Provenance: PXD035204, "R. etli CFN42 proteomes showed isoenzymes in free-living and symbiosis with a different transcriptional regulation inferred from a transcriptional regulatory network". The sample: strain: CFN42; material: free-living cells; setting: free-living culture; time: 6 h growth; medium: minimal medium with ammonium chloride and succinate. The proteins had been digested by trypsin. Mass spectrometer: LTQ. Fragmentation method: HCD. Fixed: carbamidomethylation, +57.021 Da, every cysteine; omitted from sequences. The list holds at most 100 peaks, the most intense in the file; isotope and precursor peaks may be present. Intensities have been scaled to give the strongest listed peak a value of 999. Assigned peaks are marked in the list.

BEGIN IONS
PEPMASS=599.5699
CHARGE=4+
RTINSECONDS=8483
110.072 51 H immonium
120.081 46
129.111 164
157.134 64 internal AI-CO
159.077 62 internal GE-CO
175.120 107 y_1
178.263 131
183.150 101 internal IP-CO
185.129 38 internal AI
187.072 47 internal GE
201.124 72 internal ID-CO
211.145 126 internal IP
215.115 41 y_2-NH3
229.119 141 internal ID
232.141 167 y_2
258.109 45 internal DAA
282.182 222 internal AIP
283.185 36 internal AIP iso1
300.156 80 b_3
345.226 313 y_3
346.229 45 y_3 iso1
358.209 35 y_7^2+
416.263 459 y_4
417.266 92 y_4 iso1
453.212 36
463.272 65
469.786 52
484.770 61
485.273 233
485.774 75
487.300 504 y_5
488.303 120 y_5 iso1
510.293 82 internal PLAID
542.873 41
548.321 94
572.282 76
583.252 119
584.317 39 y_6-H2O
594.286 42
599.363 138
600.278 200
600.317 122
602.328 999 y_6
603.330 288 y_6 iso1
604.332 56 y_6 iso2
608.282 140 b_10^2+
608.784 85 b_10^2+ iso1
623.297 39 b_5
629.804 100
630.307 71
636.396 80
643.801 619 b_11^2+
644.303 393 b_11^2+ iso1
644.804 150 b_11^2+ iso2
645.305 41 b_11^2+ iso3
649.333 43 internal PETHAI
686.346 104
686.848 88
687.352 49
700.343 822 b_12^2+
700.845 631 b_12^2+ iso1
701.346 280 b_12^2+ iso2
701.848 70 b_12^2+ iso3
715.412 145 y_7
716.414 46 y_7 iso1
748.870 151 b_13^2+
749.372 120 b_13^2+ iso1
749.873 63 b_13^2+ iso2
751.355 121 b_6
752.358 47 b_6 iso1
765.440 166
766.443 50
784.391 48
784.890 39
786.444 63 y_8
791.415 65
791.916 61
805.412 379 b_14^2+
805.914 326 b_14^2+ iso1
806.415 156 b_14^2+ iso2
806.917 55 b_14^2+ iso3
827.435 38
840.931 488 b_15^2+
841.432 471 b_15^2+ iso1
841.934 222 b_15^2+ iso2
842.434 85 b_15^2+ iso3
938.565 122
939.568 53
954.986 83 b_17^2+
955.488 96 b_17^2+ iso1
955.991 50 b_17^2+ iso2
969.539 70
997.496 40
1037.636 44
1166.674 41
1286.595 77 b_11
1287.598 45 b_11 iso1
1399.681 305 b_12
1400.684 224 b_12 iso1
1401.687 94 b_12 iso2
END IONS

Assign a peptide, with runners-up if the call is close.
IGEWHQPETHAIPLAIDAALGR
Match confidence: 99%

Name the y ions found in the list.
y1, y2, y3, y4, y5, y6, y7 and y8.